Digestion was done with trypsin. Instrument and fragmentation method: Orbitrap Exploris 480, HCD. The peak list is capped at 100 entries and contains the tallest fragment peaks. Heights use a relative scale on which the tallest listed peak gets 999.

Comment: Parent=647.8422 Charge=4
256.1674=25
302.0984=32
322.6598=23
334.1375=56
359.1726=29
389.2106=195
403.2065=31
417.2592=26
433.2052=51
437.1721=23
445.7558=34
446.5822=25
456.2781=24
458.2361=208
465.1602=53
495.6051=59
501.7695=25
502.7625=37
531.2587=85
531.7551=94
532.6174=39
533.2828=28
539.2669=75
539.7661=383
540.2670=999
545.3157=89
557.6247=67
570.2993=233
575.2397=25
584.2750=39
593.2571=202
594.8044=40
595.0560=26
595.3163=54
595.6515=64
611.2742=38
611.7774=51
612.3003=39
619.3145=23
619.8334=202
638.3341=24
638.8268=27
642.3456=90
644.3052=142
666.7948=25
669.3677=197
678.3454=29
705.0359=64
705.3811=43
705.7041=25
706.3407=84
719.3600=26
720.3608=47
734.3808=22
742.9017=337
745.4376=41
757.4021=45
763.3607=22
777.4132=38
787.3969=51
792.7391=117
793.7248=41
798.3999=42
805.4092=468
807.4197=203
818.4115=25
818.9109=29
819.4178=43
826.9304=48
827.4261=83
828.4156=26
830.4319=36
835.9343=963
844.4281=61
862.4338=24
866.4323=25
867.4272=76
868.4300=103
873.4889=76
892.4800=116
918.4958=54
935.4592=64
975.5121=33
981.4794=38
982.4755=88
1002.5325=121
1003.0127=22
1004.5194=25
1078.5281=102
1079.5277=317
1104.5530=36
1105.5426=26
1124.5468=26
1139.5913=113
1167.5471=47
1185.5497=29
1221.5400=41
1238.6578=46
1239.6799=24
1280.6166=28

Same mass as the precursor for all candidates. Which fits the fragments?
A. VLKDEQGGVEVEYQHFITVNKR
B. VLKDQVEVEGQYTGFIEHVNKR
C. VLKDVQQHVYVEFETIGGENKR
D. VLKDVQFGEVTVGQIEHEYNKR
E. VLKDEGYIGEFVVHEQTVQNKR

Candidate E: VLKDEGYIGEFVVHEQTVQNKR. Matching b and y ions: 8 for A, 7 for B, 6 for C, 7 for D and 29 for E.

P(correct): 99%
Assignments: 302.0984 (int. DEG), 334.1375 (int. GEF), 403.2065 (b(7)++), 417.2592 (y(3)), 433.2052 (int. GEFV), 446.5822 (y(11)+++), 456.2781 (b(4)), 465.1602 (int. DEGY), 495.6051 (y(12)+++), 501.7695 (y(8)++), 545.3157 (y(4)), 557.6247 (y(14)+++), 570.2993 (y(9)++), 594.8044 (y(20)++++), 595.0560 (y(20)++++ M+1), 595.3163 (y(15)+++), 595.6515 (y(15)+++ M+1), 619.8334 (y(10)++), 642.3456 (b(6)), 669.3677 (y(11)++), 734.3808 (y(12)-NH3++), 742.9017 (y(12)++), 745.4376 (y(6)), 777.4132 (a(7)), 787.3969 (b(7)-H2O), 792.7391 (y(20)+++), 805.4092 (b(7)), 807.4197 (y(13)++), 826.9304 (y(14)-H2O++), 827.4261 (y(14)-NH3++), 830.4319 (y(21)+++), 835.9343 (y(14)++), 873.4889 (y(7)), 892.4800 (y(15)++), 918.4958 (b(8)), 975.5121 (b(9)), 1002.5325 (y(8)), 1104.5530 (b(10)), 1124.5468 (y(19)++), 1139.5913 (y(9)), 1238.6578 (y(10))
Probably mixed in: VVVNHEEQYSIWPADR (3+, m/z 647.98): 458.2361 (y(4)), 757.4021 (y(6)), 844.4281 (y(7)), 935.4592 (b(8)), 1185.5497 (b(10))